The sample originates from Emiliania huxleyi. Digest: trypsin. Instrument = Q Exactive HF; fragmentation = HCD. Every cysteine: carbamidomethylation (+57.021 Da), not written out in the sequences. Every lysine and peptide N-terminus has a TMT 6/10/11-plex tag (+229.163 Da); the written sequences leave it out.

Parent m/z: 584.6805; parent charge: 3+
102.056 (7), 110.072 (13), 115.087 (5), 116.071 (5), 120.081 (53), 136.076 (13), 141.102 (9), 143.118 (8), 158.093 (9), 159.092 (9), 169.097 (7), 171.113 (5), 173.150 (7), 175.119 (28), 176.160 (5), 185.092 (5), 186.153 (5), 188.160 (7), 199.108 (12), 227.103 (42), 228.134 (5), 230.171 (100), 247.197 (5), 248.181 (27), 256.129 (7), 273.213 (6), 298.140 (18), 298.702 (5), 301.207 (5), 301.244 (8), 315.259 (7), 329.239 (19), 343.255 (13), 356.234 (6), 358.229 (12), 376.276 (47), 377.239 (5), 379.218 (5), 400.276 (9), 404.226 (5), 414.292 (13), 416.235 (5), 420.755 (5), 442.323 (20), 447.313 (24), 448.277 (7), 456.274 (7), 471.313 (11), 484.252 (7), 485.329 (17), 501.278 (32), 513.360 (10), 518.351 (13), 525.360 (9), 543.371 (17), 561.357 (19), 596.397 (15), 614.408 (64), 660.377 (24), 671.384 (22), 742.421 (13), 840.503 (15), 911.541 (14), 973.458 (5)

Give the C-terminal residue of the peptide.
R, that is, arginine.

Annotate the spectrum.
y1 = 175.119; y4 = 404.226; y5 = 501.278; y7 = 671.384; y8 = 742.421; b1 = 329.239; b2 = 442.323; b3 = 543.371; b4 = 614.408; b6 = 840.503; b7 = 911.541; y1-NH3 = 158.093; y5-NH3 = 484.252; b3-H2O = 525.360; b4-H2O = 596.397; a1 = 301.244; int. VAG = 228.134; int. PAS = 256.129; int. APE = 298.140; immonium E = 102.056; tag ion = 230.171

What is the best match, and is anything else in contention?
VLTAPEAVAGLPASAR [99%]

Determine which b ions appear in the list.
b1, b2, b3, b4, b6 and b7.

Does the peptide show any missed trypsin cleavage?
No missed sites.